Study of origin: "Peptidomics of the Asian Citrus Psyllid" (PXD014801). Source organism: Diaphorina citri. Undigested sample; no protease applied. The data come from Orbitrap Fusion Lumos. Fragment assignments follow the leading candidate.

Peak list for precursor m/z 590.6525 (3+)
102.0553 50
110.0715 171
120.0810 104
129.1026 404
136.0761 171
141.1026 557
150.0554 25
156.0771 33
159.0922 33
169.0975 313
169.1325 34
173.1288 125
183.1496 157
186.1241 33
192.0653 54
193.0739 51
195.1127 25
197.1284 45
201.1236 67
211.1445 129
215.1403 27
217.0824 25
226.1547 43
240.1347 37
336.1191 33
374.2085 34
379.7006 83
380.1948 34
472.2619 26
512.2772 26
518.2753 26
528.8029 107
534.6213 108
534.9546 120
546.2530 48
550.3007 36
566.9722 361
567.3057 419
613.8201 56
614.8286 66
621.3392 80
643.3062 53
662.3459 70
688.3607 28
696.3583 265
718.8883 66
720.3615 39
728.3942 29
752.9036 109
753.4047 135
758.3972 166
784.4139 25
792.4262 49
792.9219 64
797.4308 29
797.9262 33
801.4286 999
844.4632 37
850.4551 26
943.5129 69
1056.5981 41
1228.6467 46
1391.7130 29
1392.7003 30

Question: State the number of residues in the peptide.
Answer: 16 amino acid residues.

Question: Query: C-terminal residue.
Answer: Phenylalanine, i.e. F.

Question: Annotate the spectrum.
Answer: 110.0715 imm(H), 120.0810 imm(F), 136.0761 imm(Y), 141.1026 a2, 169.0975 b2, 183.1496 PL-CO internal, 186.1241 GK internal, 195.1127 PP internal, 211.1445 PL internal, 336.1191 YGD internal, 374.2085 PLY internal, 379.7006 y6++, 472.2619 y8++, 528.8029 y9++, 534.6213 y14+++, 534.9546 y14+++ 13C, 550.3007 y4, 566.9722 y15+++, 567.3057 y15+++ 13C, 614.8286 y11++, 621.3392 y5, 643.3062 PPLYGD internal, 696.3583 y12++, 752.9036 y13++, 753.4047 y13++ 13C, 758.3972 y6, 792.4262 y14-H2O++, 792.9219 y14-NH3++, 801.4286 y14++, 943.5129 y8, 1056.5981 y9, 1228.6467 y11, 1391.7130 y12

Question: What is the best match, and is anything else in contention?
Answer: APPLYGDLGKHARDLF, probability 99%